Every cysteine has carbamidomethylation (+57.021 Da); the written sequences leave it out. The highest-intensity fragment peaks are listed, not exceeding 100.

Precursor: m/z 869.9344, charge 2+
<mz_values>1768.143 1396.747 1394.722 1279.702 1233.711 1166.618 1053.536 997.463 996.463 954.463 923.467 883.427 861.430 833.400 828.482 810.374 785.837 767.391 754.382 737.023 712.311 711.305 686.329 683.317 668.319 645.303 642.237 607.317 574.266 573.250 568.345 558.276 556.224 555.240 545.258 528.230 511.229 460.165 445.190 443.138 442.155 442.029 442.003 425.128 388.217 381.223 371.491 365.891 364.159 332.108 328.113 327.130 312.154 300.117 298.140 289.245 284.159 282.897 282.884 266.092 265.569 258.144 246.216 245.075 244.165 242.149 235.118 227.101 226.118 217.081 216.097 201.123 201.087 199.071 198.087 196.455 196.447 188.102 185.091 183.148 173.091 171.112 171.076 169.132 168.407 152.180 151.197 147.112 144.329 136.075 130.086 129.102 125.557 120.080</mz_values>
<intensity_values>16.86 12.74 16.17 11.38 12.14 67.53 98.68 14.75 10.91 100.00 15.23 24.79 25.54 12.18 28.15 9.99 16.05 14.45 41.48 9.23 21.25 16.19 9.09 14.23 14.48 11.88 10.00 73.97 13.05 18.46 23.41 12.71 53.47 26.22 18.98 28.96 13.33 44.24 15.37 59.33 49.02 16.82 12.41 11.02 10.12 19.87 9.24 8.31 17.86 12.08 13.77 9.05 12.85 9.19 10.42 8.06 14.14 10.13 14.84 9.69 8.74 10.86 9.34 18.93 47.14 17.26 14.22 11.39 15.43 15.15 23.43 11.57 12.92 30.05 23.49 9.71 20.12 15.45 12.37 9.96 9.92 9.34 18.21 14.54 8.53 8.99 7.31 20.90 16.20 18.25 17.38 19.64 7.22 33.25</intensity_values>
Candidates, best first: {"QSEDILVAEFPEHPK": 0.99}
Formula: C78H119N19O26; Calculated mass: 1737.8574 Da; Precursor mass error: -1.8 ppm; Matched intensity: 62%; Cleavages seen: 12 of 14; Species: Sparus aurata; Order not fixed by the main ion series: Q1-S2, P11-E12
Annotated peaks:
147.11	y1
244.17	y2
381.22	y3
607.32	y5
754.38	y6
883.43	y7
954.46	y8
1053.54	y9
1166.62	y10
1279.70	y11
1394.72	y12
216.10	b2
460.17	b4
573.25	b5
686.33	b6
129.10	y1-H2O
130.09	y1-NH3
198.09	b2-H2O
199.07	b2-NH3
327.13	b3-H2O
328.11	b3-NH3
442.16	b4-H2O
443.14	b4-NH3
555.24	b5-H2O
556.22	b5-NH3
668.32	b6-H2O
767.39	b7-H2O
188.10	a2
545.26	a5
171.11	internal VA
173.09	internal AE-CO
201.09	internal AE
217.08	internal SE
227.10	internal PE
235.12	internal HP
245.08	internal ED
332.11	internal SED
364.16	internal PEH
445.19	internal SEDI
511.23	internal FPEH
120.08	immonium F

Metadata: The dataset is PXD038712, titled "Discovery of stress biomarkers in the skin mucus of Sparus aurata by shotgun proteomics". The sample was sourced from Sparus aurata. Sample conditions: material: skin mucus; treatment: repeated net-handling. The sample was digested using trypsin. Instrument: Q Exactive.